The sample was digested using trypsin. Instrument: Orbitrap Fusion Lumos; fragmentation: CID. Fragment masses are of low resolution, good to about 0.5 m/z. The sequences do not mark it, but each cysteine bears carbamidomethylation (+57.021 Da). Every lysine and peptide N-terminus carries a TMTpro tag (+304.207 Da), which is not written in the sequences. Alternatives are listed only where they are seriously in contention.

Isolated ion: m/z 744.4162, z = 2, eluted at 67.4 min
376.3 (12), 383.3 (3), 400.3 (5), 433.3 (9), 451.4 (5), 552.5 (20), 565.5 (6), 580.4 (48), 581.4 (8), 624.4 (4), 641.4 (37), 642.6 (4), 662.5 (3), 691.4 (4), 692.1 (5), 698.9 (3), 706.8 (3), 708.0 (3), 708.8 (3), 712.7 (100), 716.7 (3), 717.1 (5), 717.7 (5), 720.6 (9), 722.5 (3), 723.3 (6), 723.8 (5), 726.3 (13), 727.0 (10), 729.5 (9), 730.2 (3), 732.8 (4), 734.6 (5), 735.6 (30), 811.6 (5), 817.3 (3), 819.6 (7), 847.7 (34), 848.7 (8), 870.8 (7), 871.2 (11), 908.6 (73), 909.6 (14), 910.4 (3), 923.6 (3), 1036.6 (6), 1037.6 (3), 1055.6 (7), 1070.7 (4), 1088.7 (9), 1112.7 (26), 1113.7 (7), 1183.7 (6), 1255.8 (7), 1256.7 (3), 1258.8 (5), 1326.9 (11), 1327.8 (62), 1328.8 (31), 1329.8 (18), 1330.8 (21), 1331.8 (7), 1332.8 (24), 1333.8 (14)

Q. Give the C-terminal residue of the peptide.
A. Residue: arginine (R).

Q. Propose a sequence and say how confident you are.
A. {"AGFPGLPGSPGAR": "99%"}

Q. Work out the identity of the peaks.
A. b1+ at 376.3 | y4-NH3+ at 383.3 | y4+ at 400.3 | b2+ at 433.3 | a3+ at 552.5 | b3+ at 580.4 | b3+ iso1 at 581.4 | y7-NH3+ at 624.4 | y7+ at 641.4 | b5+ at 734.6 | precursor-H2O++ at 735.6 | y9+ at 811.6 | a6+ at 819.6 | b6+ at 847.7 | b6+ iso1 at 848.7 | y10+ at 908.6 | y10+ iso1 at 909.6 | y11+ at 1055.6 | b9-H2O+ at 1070.7 | b9+ at 1088.7 | y12+ at 1112.7 | y12+ iso1 at 1113.7

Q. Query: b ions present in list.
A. b1, b2, b3, b5, b6 and b9.